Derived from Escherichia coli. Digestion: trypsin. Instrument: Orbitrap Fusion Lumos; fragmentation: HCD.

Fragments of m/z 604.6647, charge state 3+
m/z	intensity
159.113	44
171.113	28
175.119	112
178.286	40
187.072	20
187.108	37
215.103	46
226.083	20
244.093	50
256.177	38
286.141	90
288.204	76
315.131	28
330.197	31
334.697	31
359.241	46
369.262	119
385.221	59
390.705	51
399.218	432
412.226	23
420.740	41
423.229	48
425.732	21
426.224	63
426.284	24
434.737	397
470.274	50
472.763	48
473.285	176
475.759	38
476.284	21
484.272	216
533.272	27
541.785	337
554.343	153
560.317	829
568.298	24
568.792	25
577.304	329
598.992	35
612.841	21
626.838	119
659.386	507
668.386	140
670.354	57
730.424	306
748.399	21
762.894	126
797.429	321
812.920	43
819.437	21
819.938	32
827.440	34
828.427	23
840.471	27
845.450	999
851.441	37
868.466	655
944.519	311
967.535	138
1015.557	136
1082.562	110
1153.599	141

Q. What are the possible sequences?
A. RVIGQNEAVDAVSNAIR, probability 99%

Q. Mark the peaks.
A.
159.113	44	internal-VS-CO
171.113	28	internal-IG
175.119	112	y1
178.286	40	none
187.072	20	internal-DA
187.108	37	internal-VS
215.103	46	internal-VD
226.083	20	internal-NE-H2O
244.093	50	internal-NE
256.177	38	b2
286.141	90	internal-AVD
288.204	76	y2
315.131	28	internal-NEA
330.197	31	y6^2
334.697	31	b6^2
359.241	46	y3
369.262	119	b3
385.221	59	none
390.705	51	b7-NH3^2
399.218	432	b7^2
412.226	23	none
420.740	41	none
423.229	48	y8^2
425.732	21	b8-H2O^2
426.224	63	b8-NH3^2
426.284	24	b4
434.737	397	b8^2
470.274	50	none
472.763	48	y9^2
473.285	176	y4
475.759	38	b9-NH3^2
476.284	21	none
484.272	216	b9^2
533.272	27	b10-NH3^2
541.785	337	b10^2
554.343	153	b5
560.317	829	y5
568.298	24	b11-H2O^2
568.792	25	b11-NH3^2
577.304	329	b11^2
598.992	35	parent-NH3^3
612.841	21	none
626.838	119	b12^2
659.386	507	y6
668.386	140	b6
670.354	57	b13^2
730.424	306	y7
748.399	21	none
762.894	126	b15^2
797.429	321	b7
812.920	43	none
819.437	21	b16^2
819.938	32	b16^2+i
827.440	34	y8-H2O
828.427	23	none
840.471	27	a8
845.450	999	y8
851.441	37	b8-NH3
868.466	655	b8
944.519	311	y9
967.535	138	b9
1015.557	136	y10
1082.562	110	b10
1153.599	141	b11

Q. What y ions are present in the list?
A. y1, y2, y3, y4, y5, y6, y7, y8, y9 and y10.